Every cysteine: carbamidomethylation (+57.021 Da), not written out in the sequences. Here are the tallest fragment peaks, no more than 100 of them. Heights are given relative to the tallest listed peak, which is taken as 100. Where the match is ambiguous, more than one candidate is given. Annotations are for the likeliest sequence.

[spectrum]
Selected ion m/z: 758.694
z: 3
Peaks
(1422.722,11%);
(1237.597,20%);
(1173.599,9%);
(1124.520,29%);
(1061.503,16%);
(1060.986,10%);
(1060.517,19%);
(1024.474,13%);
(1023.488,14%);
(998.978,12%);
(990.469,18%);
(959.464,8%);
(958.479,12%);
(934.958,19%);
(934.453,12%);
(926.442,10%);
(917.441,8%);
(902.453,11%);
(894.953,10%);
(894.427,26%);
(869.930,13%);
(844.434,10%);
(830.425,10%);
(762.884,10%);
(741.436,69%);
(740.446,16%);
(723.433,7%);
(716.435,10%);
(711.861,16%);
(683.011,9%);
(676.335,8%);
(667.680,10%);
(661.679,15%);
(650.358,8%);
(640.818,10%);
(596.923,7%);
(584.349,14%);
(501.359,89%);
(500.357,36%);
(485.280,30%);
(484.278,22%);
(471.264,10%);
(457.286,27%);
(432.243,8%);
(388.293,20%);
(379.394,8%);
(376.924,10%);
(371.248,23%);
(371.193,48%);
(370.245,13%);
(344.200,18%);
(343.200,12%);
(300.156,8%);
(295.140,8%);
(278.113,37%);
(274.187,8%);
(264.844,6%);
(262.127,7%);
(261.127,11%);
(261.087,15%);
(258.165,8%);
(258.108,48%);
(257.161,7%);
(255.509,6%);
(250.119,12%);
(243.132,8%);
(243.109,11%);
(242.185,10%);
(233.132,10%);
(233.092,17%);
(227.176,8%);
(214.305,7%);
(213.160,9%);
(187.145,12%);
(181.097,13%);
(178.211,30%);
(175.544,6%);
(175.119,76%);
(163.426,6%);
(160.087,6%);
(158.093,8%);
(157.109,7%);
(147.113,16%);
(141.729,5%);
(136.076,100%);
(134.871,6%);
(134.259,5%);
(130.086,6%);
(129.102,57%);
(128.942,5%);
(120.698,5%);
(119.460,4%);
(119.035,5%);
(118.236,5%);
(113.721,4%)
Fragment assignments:
* 129.102 = y1-H2O
* 130.086 = y1-NH3
* 136.076 = imm(Y)
* 147.113 = y1
* 242.185 = y2-H2O
* 250.119 = a2
* 261.087 = b2-NH3
* 278.113 = b2
* 388.293 = y3
* 650.358 = y5
* 711.861 = y12(2+)
* 830.425 = y7-CH4SO
* 869.930 = y15(2+)
* 894.427 = y7
* 902.453 = y16-CH4SO(2+)
* 934.453 = y16(2+)
* 934.958 = y16(2+) iso1
* 959.464 = y8-CH4SO
* 1060.517 = y9-CH4SO
* 1061.503 = y9-CH4SO iso1
* 1124.520 = y9
* 1173.599 = y10-CH4SO
* 1237.597 = y10
* 1422.722 = y12
Match: YNQENTTGKLTEEDM(ox)DKLK picked at isotope +1
Estimated confidence: 90%
Elemental formula: C94H153N25O38S
Calculated monoisotopic mass: 2272.0529 Da
Backbone bonds with an ion: 10 of 18
Measured neutral mass: 2273.060 Da (M+1 peak)

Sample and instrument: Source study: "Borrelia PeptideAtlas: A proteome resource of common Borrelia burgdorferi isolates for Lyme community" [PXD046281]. Biological source: Borreliella burgdorferi. Sample details: run type: fraction series; strain: B31-5A4; extract: total proteome, high pH reversed-phase fractionation; fraction: fraction 10.